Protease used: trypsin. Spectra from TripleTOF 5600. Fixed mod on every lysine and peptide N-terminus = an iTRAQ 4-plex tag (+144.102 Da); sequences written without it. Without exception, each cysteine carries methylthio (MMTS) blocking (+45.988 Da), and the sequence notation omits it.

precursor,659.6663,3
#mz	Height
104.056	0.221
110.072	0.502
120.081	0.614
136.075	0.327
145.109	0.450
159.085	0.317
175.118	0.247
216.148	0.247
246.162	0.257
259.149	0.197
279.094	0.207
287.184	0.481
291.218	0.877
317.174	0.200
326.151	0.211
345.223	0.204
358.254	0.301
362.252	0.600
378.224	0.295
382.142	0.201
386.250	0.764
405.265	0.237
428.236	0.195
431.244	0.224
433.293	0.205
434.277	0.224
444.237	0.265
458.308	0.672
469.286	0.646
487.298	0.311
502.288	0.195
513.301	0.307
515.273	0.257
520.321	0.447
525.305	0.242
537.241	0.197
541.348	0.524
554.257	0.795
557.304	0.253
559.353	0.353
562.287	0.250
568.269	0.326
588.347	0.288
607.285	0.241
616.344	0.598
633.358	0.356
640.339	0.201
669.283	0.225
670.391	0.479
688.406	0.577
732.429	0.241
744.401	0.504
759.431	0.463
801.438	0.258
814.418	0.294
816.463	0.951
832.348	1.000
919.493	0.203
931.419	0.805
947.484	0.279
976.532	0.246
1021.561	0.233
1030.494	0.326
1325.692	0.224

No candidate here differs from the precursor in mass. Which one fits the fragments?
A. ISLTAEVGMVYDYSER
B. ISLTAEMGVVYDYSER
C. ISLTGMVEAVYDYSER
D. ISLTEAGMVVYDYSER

D. The b and y ion matches total 9 for A, 11 for B, 8 for C and 13 for D.

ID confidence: very high
Fragment ions: 104.056 [imm. M], 136.075 [imm. Y], 145.109 [tag ion], 175.118 [y1], 345.223 [b2], 458.308 [b3], 537.241 [y4-NH3], 541.348 [b4-H2O], 554.257 [y4], 559.353 [b4], 669.283 [y5], 670.391 [b5-H2O], 688.406 [b5], 759.431 [b6], 816.463 [b7], 832.348 [y6], 931.419 [y7], 947.484 [b8], 1030.494 [y8]